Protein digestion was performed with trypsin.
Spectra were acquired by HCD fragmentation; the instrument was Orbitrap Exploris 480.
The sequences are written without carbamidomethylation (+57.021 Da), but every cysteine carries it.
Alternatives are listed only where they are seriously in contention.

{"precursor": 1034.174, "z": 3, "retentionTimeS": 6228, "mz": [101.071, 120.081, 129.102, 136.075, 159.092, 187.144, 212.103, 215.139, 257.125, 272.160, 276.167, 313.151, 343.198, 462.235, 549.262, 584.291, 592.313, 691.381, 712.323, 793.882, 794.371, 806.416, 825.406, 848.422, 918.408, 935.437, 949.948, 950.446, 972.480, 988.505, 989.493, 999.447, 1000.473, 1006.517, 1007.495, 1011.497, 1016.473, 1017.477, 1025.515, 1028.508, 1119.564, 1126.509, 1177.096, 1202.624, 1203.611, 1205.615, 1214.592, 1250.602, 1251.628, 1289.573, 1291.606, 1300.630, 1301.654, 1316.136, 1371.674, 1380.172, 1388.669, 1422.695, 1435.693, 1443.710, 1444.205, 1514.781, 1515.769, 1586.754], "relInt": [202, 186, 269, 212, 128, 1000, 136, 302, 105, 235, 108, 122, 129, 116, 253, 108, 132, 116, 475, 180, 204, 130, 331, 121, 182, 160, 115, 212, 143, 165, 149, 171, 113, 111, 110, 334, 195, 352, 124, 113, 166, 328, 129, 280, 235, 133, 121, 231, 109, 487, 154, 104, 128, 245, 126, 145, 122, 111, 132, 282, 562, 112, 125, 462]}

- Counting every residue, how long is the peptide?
  It has 27 residues.

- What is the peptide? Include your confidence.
  TIGAQMFDKPLPNTPTVYDWLYSGETR, probability 0.99

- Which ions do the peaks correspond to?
  276.167 y2, 462.235 y4, 549.262 y5, 712.323 y6, 825.406 y7, 1011.497 y8, 1126.509 y9, 1289.573 y10, 1388.669 y11, 1586.754 y13, 793.882 y13++, 949.948 y16++, 1443.710 y25++, 215.139 b2, 272.160 b3, 343.198 b4, 1202.624 b11, 1514.781 b14, 806.416 b15++, 584.291 b6-H2O, 848.422 b16-NH3++, 187.144 a2, 1028.508 precursor-NH3+++, 212.103 internal PN, 257.125 internal GAQ, 313.151 internal PNT, 101.071 Imm-Q, 120.081 Imm-F, 136.075 Imm-Y, 159.092 Imm-W, 950.446 y16++ isotope, 1444.205 y25++ isotope

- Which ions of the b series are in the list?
  b2, b3, b4, b11, b14 and b15.

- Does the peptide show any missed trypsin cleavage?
  No.